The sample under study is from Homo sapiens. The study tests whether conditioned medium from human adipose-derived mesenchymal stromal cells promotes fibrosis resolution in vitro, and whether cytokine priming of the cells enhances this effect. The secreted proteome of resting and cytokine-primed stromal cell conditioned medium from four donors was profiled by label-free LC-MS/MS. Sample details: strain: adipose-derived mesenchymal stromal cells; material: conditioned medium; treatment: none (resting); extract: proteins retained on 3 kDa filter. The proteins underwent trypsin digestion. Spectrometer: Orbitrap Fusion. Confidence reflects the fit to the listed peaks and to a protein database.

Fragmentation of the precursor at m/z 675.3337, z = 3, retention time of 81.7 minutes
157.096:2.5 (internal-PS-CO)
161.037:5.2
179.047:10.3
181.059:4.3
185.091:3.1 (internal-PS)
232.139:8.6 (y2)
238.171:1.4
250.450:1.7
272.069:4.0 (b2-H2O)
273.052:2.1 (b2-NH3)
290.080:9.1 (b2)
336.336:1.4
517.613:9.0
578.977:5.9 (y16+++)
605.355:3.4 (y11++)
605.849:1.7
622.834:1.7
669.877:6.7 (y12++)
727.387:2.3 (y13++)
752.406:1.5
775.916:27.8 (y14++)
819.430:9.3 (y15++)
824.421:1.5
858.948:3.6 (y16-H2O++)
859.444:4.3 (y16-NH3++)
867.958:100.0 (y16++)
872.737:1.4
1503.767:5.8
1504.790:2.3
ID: C(cm)QPSPDEARPLQALLDGR
Confidence in the match: fairly confident
Modified residues: carboxymethylation on C1
Calculated monoisotopic mass: 2022.9793 Da
Explained intensity: 80%
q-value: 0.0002
Protein: Insulin-like growth factor-binding protein 3 (IGFBP3, P17936)
Organism: Homo sapiens